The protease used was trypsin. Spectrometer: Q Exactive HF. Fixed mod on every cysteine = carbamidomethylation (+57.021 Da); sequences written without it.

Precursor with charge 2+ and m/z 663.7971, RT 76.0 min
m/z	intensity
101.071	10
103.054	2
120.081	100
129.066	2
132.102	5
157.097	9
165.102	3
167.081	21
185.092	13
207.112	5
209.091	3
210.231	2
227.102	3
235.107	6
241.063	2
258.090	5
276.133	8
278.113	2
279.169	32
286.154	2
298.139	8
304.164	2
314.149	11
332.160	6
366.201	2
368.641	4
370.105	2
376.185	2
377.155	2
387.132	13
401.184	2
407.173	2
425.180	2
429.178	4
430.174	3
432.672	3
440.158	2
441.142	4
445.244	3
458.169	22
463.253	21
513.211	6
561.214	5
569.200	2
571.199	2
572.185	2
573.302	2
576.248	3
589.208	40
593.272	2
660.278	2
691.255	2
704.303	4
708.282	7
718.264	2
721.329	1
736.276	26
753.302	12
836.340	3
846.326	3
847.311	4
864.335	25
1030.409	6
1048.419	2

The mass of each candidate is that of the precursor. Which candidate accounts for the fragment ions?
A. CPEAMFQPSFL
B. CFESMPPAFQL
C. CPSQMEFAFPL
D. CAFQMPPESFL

A
For the b and y ions, the match counts are 11 for A, 1 for B, 2 for C and 4 for D.

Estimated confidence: 99%
Interpreted peaks: 101.071 [imm. Q]; 120.081 [imm. F]; 132.102 [y1]; 157.097 [int(PS-28)]; 167.081 [int(PS-18)]; 185.092 [int(PS)]; 207.112 [int(SF-28)]; 209.091 [int(PE-18)]; 227.102 [int(PE)]; 235.107 [int(SF)]; 258.090 [b2]; 276.133 [int(FQ)]; 279.169 [y2]; 298.139 [int(PEA)]; 314.149 [int(PSF-18)]; 332.160 [int(PSF)]; 366.201 [y3]; 387.132 [b3]; 407.173 [int(MFQ)]; 429.178 [int(PEAM)]; 430.174 [a4]; 440.158 [b4-18]; 445.244 [y4-18]; 458.169 [b4]; 463.253 [y4]; 561.214 [a5]; 571.199 [b5-18]; 573.302 [y5-18]; 576.248 [int(PEAMF)]; 589.208 [b5]; 704.303 [int(PEAMFQ)]; 708.282 [a6]; 718.264 [b6-18]; 736.276 [b6]; 836.340 [a7]; 846.326 [b7-18]; 847.311 [b7-17]; 864.335 [b7]; 1030.409 [b9-18]; 1048.419 [b9]